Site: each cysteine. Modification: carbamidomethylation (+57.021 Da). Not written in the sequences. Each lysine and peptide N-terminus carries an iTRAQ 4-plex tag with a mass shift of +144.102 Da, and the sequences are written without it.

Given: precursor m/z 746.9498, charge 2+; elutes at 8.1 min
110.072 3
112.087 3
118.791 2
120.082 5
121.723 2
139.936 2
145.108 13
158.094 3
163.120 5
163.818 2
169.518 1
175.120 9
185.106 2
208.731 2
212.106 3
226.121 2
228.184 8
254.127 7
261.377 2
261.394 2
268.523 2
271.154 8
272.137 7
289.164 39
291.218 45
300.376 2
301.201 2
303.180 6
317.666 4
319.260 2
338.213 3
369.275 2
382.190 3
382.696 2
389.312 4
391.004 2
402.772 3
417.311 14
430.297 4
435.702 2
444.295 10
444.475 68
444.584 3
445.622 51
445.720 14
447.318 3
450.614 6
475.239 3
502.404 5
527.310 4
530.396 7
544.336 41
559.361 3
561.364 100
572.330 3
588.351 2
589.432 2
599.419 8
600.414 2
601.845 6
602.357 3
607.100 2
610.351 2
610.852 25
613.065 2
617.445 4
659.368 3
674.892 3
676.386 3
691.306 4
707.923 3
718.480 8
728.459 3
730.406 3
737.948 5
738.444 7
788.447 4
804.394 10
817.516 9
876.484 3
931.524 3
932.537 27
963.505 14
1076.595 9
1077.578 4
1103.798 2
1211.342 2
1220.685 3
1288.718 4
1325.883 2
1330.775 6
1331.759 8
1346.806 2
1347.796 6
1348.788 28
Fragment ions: 291.218 = y1, 447.318 = y2, 561.364 = y3, 676.386 = y4, 963.505 = y7, 1076.595 = y8, 417.311 = b1, 530.396 = b2, 817.516 = b5, 932.537 = b6, 601.845 = b8++, 430.297 = y2-NH3, 544.336 = y3-NH3, 659.368 = y4-NH3, 730.406 = y5-NH3, 599.419 = b3-H2O, 728.459 = b4-H2O, 389.312 = a1, 502.404 = a2, 589.432 = a3, 737.948 = precursor-H2O++, 738.444 = precursor-NH3++, 271.154 = int. NR, 112.087 = imm. R-NH3
Proposed peptide: KLSEADNRK
Probability correct: 99%
Molecular formula: C55[13C]9H113N18[15N]3O19; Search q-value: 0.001; From protein: Translocon-associated protein subunit gamma (SSR3, Q9UNL2); Neutral mass: 1491.885 Da; Stretches of unproven order: S3-A5

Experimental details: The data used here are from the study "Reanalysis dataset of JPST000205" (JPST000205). The sample was prepared from Homo sapiens. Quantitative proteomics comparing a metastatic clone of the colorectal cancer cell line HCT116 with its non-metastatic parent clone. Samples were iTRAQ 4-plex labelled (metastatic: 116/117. The digestion used trypsin. Instrument | LTQ Orbitrap Velos.